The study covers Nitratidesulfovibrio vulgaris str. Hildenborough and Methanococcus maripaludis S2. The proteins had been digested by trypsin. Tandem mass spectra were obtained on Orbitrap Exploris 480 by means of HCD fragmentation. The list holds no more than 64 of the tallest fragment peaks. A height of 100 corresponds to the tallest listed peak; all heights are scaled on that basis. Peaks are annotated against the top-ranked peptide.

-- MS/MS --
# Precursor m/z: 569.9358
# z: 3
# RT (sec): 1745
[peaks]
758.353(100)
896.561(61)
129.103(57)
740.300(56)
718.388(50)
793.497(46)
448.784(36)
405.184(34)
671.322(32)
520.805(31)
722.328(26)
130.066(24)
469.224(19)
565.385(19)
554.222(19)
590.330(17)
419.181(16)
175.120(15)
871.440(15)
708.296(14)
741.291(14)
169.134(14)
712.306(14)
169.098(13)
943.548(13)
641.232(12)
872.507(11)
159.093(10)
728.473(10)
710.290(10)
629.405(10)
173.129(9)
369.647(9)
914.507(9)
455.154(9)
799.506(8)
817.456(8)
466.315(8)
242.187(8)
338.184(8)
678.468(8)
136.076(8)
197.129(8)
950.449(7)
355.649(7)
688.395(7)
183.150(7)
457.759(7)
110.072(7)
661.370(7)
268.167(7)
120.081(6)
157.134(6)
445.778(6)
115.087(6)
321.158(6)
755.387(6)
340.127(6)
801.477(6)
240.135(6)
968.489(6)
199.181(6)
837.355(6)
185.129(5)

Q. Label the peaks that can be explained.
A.
mz,ion
110.072,immonium H
136.076,immonium Y
159.093,immonium W
175.120,y1
321.158,y2-17
338.184,y2
340.127,int. DSH
419.181,b7^2
455.154,int. DSHD
469.224,y3
554.222,b5
671.322,y5
712.306,a6
740.300,b6
758.353,y6
837.355,b7
871.440,y7
950.449,b8
968.489,y8

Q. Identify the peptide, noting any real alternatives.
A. VDSHDWPLSTTMYR
Match confidence: firm
Runners-up: nothing close
Apparently also in the isolation window: RLPVVLDPVGAGASSLR (3+), giving b4 466.315, b5 565.385, y6 590.330, y7 661.370, b6 678.468, y8 718.388, b7 793.497, y9 817.456, y10 914.507